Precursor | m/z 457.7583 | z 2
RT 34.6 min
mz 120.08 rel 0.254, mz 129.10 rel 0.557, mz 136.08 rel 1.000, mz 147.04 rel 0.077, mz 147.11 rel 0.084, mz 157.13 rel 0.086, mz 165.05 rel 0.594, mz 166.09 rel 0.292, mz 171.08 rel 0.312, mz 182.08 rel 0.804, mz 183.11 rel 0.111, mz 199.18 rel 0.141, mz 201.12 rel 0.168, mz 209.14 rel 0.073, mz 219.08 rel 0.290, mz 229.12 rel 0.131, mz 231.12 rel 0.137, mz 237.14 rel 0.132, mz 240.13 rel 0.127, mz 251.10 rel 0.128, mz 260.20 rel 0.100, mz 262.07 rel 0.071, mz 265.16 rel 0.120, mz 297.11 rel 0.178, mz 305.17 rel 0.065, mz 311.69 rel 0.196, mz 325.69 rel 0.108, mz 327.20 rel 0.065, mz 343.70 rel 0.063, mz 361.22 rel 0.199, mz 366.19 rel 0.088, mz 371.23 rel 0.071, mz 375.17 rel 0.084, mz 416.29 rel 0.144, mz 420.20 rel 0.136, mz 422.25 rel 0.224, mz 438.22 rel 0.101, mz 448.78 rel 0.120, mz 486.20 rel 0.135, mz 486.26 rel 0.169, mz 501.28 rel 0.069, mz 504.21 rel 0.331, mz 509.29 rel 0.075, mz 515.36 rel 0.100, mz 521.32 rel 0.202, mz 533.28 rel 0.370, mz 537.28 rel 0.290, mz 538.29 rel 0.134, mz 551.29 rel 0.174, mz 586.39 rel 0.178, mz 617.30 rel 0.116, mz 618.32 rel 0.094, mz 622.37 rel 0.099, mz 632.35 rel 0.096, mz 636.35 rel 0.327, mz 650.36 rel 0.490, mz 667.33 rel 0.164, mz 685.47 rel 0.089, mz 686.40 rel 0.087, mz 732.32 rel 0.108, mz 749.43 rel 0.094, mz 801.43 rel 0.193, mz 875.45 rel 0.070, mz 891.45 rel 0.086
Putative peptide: LDGKHVVF
Match probability: 0.99
Close rivals: none found
Formula: C43H67N11O11
Calculated monoisotopic mass: 913.5022 Da
Precursor mass error: -0.1 ppm
Bonds covered: 6 of 7
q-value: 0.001
Neutral mass: 913.502 Da
Stretches of unproven order: G3-K4
Fragment matches:
mz,ion
166.09,y1
265.16,y2
501.28,y4
686.40,y6
343.70,y6^2+
801.43,y7
229.12,b2
551.29,b5
650.36,b6
325.69,b6^2+
749.43,b7
533.28,b5-H2O
632.35,b6-H2O
201.12,a2
622.37,a6
422.25,GKHV internal
120.08,Imm-F

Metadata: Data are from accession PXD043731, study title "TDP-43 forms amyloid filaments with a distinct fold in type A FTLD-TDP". Species: Homo sapiens. Proteins were proteolysed with chymotrypsin. The fragmentation method was HCD, and the measurements were made on Orbitrap Eclipse.